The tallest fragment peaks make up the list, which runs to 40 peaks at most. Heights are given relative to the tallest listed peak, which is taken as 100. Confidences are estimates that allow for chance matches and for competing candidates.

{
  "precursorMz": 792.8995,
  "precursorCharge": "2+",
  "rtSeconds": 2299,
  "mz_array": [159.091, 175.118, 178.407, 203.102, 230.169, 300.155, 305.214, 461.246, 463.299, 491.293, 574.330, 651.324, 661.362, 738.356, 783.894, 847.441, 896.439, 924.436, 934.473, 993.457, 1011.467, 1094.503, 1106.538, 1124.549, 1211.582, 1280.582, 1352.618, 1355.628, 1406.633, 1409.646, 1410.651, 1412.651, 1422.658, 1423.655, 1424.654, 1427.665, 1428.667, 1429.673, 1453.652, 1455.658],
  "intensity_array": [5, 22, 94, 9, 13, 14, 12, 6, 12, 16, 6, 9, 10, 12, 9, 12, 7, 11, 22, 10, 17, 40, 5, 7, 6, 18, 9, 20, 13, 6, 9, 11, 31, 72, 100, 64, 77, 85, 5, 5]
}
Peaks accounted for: y1 (175.118), y4 (461.246), y5 (574.330), y6 (661.362), y7 (847.441), y8 (934.473), y9 (1094.503), b1 (491.293), b2 (651.324), b3 (738.356), b4 (924.436), b5 (1011.467), b6 (1124.549), b7 (1211.582), b5-H2O (993.457), b6-H2O (1106.538), a1 (463.299), a4 (896.439), parent-H2O²⁺ (783.894), Imm-W (159.091), cleaved tag (305.214)
First choice: (tmtpro)-WC(cam)SWSLSQAR
Confidence in the match: very high
Monoisotopic mass: 1583.7839 Da
Explained intensity: 28%
Cleavages seen: 8 of 9
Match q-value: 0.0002
Organism: Homo sapiens
Measured neutral mass: 1583.784 Da

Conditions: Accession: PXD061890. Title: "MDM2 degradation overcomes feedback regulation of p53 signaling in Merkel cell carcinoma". Organism of origin: Homo sapiens. Enzyme: trypsin. MS2 spectra: HCD, acquired on Orbitrap Fusion Lumos.